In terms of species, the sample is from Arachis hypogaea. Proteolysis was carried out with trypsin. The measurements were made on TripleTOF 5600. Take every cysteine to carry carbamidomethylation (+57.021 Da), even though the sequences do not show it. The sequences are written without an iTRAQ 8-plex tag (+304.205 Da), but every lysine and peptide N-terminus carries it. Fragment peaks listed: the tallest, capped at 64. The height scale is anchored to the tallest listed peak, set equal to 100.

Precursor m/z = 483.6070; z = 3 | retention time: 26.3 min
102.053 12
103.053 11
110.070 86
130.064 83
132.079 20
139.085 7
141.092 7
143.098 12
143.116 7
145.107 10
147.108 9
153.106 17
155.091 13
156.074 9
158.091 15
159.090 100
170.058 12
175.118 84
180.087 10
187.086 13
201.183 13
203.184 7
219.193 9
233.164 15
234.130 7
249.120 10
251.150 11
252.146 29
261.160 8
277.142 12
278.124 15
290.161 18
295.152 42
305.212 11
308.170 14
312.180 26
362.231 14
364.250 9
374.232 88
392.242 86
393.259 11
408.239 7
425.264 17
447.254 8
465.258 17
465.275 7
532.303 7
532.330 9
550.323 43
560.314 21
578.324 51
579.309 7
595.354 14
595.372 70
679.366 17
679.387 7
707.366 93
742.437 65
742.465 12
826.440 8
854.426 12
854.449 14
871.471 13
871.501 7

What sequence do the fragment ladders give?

The neutral mass calculated from the precursor m/z 483.6070 and charge 3+ is 1447.799 Da.

From a start of water plus a proton (19.018), the y ions read from the C-terminal end:
y1 175.118: +156.100 = R
y2 312.180: +137.062 = H
y3 425.264: +113.084 = L/I
y5 595.372: +170.108 = a gap, perhaps A + V, or G + L/I
y6 742.437: +147.065 = F
y7 871.471: +129.034 = E
How far from the last y ion to MH+? 577.34 = a gap, perhaps C(+57.02) + L/I, or S + W, after taking off the terminal +304.21

Here is the b series, read from the N-terminus and starting from a proton (1.007):
b1 392.242: +391.235 = S with the terminal +304.21
b2 578.324: +186.082 = W
b3 707.366: +129.042 = E
b4 854.426: +147.060 = F

Putting the steps together: SWEF(170.108 Da)LHR. This is not a full sequence. Mass does not tell L from I, so L stands for either.

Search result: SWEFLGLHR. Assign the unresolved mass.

170.108 = LG (calculated 170.106)
Peptide mass: 1447.788 Da (calculated).

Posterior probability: 99%
Fragment annotation: {"immonium E": 102.05, "immonium H": 110.07, "y1-NH3": 158.09, "immonium W": 159.09, "y1": 175.12, "int FL-CO": 233.16, "int LH": 251.15, "int FL": 261.16, "y2-NH3": 295.15, "whole tag": 305.21, "int GLH": 308.17, "y2": 312.18, "a1": 364.25, "b1": 392.24, "y3-NH3": 408.24, "y3": 425.26, "y4-NH3": 465.26, "a2": 550.32, "b2-H2O": 560.31, "b2": 578.32, "y5": 595.37, "a3": 679.37, "b3": 707.37, "y6": 742.44, "a4": 826.44, "b4": 854.43, "y7-NH3": 854.45, "y7": 871.47}